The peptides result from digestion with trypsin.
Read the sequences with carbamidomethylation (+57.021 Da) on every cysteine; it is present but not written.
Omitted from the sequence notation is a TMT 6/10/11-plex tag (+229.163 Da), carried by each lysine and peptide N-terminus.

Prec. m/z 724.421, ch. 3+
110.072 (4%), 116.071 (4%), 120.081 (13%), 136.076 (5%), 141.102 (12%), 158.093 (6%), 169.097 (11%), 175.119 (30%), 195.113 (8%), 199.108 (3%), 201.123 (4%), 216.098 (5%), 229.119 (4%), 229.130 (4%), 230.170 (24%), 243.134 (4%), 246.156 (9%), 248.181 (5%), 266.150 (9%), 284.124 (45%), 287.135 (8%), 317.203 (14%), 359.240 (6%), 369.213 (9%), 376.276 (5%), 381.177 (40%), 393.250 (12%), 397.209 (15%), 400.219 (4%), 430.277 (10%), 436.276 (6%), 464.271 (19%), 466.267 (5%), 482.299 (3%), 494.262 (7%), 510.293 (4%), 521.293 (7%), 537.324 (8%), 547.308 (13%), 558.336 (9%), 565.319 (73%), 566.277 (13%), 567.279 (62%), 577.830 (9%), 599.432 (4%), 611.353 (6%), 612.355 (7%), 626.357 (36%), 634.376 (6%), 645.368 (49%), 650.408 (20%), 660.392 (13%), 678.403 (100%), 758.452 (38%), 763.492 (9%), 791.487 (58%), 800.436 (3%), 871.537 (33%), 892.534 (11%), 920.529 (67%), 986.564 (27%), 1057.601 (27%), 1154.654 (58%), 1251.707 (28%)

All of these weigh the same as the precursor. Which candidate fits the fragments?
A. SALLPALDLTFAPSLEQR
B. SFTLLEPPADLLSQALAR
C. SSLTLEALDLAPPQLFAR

The answer is B. The number of matched b and y ions is 3 for A, 21 for B and 4 for C.

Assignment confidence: 90%
Marked peaks:
- 120.081: imm. F
- 141.102: int(PA-CO)
- 158.093: y1-NH3
- 169.097: int(PA)
- 175.119: y1
- 195.113: int(PP)
- 201.123: int(LS)
- 216.098: int(SQ)
- 229.119: int(DL)
- 229.130: y2-NH3
- 230.170: intact tag
- 243.134: int(LE)
- 246.156: y2
- 266.150: int(PPA)
- 284.124: int(PAD)
- 287.135: int(SQA)
- 317.203: b1
- 359.240: y3
- 381.177: int(PPAD)
- 397.209: int(PADL)
- 400.219: int(LSQA)
- 430.277: y4
- 436.276: y8 2+
- 464.271: b2
- 494.262: int(PPADL)
- 510.293: int(PADLL)
- 537.324: a3
- 547.308: b3-H2O
- 558.336: y5
- 565.319: b3
- 577.830: y11 2+
- 626.357: y12 2+
- 645.368: y6
- 650.408: a4
- 660.392: b4-H2O
- 678.403: b4
- 758.452: y7
- 763.492: a5
- 791.487: b5
- 871.537: y8
- 892.534: a6
- 920.529: b6
- 986.564: y9
- 1057.601: y10
- 1154.654: y11
- 1251.707: y12